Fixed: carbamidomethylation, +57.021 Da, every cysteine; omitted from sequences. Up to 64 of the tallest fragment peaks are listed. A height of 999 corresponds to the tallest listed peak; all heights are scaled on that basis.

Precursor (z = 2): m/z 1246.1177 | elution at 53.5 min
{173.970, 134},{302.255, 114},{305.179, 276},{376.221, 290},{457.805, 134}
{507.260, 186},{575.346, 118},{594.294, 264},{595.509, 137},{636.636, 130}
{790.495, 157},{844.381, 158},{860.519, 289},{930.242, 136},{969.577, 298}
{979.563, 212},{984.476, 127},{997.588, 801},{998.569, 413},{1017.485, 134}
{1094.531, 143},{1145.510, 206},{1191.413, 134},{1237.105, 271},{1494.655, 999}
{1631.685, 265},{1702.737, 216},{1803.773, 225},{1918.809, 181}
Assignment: AKVLYITAHPHDEATSYSMATGK - secure, 99%
Modified residues: none; Cleavages seen: 11 of 22; Organism: Bacillus atrophaeus; Observed mass: 2490.221 Da
Interpreted peaks:
305.18 y3
376.22 y4
507.26 y5
594.29 y6
844.38 y8
1145.51 y11
1494.66 y14
1631.69 y15
1702.74 y16
1803.77 y17
575.35 b5
860.52 b8
997.59 b9
979.56 b9-H2O
984.48 b18-NH3^2
969.58 a9
1237.11 precursor-H2O^2

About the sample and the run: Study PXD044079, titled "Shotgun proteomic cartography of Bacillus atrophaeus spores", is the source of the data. Sampled organism(s): Bacillus atrophaeus ATCC 9372. Conditions of this sample: strain: ATCC 9372; material: spores; extract: SDS-PAGE single band, trypsin digest. The proteins underwent trypsin digestion. The mass spectrometer used for acquisition was Q Exactive HF.